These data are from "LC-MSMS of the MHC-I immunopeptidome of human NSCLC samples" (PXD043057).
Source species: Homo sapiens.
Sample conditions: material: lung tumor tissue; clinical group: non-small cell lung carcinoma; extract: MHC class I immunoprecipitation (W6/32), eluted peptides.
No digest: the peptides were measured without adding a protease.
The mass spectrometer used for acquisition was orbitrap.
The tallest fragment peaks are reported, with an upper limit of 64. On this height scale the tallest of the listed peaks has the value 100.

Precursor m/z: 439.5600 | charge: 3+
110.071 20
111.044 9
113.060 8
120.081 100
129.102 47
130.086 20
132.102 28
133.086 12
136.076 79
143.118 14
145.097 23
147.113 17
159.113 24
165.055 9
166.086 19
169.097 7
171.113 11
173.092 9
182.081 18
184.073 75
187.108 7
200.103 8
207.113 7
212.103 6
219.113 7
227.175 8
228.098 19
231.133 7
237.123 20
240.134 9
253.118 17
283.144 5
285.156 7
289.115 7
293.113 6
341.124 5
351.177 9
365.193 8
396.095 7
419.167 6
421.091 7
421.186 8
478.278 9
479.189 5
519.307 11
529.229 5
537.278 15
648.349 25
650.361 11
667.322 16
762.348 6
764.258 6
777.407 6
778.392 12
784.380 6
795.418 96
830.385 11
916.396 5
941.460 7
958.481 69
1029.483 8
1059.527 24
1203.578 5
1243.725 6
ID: IGSTYFERCLK, 0.99
PTMs: none | Monoisotopic mass: 1315.6595 Da | Precursor error: -1.0 ppm | Intensity explained: 50% | Taxon: Homo sapiens | Observed mass: 1315.658 Da | Residues the ladder does not order: R8-L10
Identified fragments:
mz,ion
120.081,Imm-F
795.418,y(6)
136.076,Imm-Y
958.481,y(7)
129.102,y(1)-H2O
648.349,y(5)
1059.527,y(8)
130.086,y(1)-NH3
147.113,y(1)
143.118,a(2)
778.392,y(6)-NH3
519.307,y(4)
171.113,b(2)
240.134,b(3)-H2O
941.460,y(7)-NH3
777.407,y(6)-H2O
1203.578,y(10)